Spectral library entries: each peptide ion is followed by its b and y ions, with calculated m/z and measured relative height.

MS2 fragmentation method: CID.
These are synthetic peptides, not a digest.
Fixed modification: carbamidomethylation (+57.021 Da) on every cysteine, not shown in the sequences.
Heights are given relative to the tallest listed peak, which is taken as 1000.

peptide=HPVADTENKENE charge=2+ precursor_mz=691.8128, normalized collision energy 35
	235.119:444 b2
	262.103:25 y2
	334.187:25 b3
	391.146:37 y3
	405.224:25 b4
	496.743:37 b9++
	519.241:49 y4
	520.251:173 b5
	561.265:99 b10++
	574.757:49 y10++
	618.286:395 b11++
	621.299:99 b6
	623.283:1000 y11++
	633.284:173 y5
	750.342:123 b7
	762.326:74 y6
	863.374:296 y7
	864.385:222 b8
	978.401:62 y8
	992.480:99 b9
	1049.438:296 y9
	1121.522:49 b10
	1148.507:629 y10
	1245.559:99 y11

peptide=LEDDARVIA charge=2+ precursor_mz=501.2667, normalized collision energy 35
	203.139:50 y2
	243.134:270 b2
	358.161:70 b3
	400.201:230 b7++
	456.743:1000 b8++
	458.309:80 y4
	473.188:50 b4
	529.346:70 y5
	544.225:20 b5
	644.373:60 y6
	700.326:60 b6
	759.400:630 y7
	799.394:330 b7
	888.442:40 y8
	912.479:40 b8

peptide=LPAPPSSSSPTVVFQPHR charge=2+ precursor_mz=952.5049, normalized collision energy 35
	409.231:40 y3
	537.289:20 y4
	684.358:50 y5
	763.392:30 y14++
	783.426:60 y6
	811.918:1000 y15++
	824.415:20 b9
	847.436:100 y16++
	882.494:10 y7
	895.963:60 y17++
	1080.595:100 y9
	1121.584:20 b12
	1167.627:40 y10
	1220.652:20 b13
	1254.659:50 y11
	1341.691:30 y12
	1367.721:10 b14
	1428.723:10 y13
	1495.779:30 b15
	1525.776:60 y14
	1622.828:20 y15
	1693.866:30 y16
	1729.891:10 b17

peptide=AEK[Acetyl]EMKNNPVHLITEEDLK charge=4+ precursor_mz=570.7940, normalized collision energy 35
	188.116:20 y3++
	201.087:90 b2
	260.197:210 y2
	316.141:10 b5++
	362.175:10 b9+++
	367.682:40 y6++
	371.193:100 b3
	375.224:20 y3
	380.189:20 b6++
	395.197:20 b10+++
	399.556:30 y10+++
	424.224:30 y7++
	431.906:50 y11+++
	437.210:10 b7++
	440.884:100 b11+++
	469.921:40 y12+++
	478.578:100 b12+++
	480.766:50 y8++
	494.232:80 b8++
	500.235:80 b4
	504.266:70 y4
	507.935:40 y13+++
	516.273:40 b13+++
	542.758:140 b9++
	549.295:250 y9++
	549.956:130 b14+++
	550.633:130 y14+++
	592.292:20 b10++
	592.970:20 b15+++
	594.314:160 y15+++
	598.830:20 y10++
	631.276:230 b5
	633.309:40 y5
	635.984:60 b16+++
	637.328:140 y16+++
	647.356:250 y11++
	660.822:190 b11++
	674.326:170 b17+++
	694.030:1000 y17+++
	704.378:100 y12++
	712.021:50 b18+++
	717.364:160 b12++
	734.357:300 y6
	737.044:110 y18+++
	759.371:20 b6
	761.399:160 y13++
	773.906:170 b13++
	824.430:70 b14++
	825.446:40 y14++
	847.441:120 y7
	873.413:20 b7
	888.951:90 b15++
	953.472:50 b16++
	960.525:50 y8
	987.456:20 b8
	1010.986:40 b17++
	1097.584:20 y9

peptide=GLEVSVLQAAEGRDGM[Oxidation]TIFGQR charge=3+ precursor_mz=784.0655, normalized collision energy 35
	254.137:11 y4++
	300.155:44 b3
	310.679:11 y5++
	360.199:56 y3
	361.203:22 y6++
	399.224:133 b4
	434.721:22 y7++
	463.232:67 y8++
	486.256:78 b5
	507.267:378 y4
	520.745:33 y9++
	585.324:122 b6
	598.796:178 y10++
	620.352:78 y5
	627.306:322 y11++
	655.857:167 b13++
	691.828:300 y12++
	698.408:222 b7
	713.370:156 b14++
	721.399:289 y6
	727.346:600 y13++
	741.881:189 b15++
	762.865:600 y14++
	815.399:133 b16++
	826.467:422 b8
	865.923:233 b17++
	868.435:622 y7
	883.436:978 y16++
	897.504:122 b9
	922.465:433 b18++
	925.456:111 y8
	932.970:456 y17++
	968.541:133 b10
	976.486:1000 y18++
	995.999:178 b19++
	1024.510:100 b20++
	1026.021:566 y19++
	1040.483:156 y9
	1088.539:222 b21++
	1090.542:378 y20++
	1097.584:133 b11
	1147.084:11 y21++
	1154.605:33 b12
	1196.584:33 y10
	1310.706:33 b13
	1382.648:11 y12

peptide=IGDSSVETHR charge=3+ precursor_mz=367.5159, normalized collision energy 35
	171.113:40 b2
	207.116:10 y3++
	271.638:10 y4++
	286.140:10 b3
	312.178:10 y2
	408.204:70 y7++
	413.226:30 y3
	460.204:10 b5
	465.717:270 y8++
	494.228:1000 y9++
	542.268:50 y4

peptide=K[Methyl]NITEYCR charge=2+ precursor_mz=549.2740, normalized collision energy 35
	175.119:80 y1
	257.161:100 b2
	300.671:30 b5++
	314.131:10 y4++
	335.150:70 y2
	370.245:110 b3
	382.203:40 b6++
	421.197:10 y6++
	462.218:20 b7++
	471.293:90 b4
	478.219:90 y7++
	498.213:710 y3
	600.335:410 b5
	627.255:290 y4
	728.303:1000 y5
	763.398:170 b6
	841.387:750 y6
	923.429:220 b7
	955.430:920 y7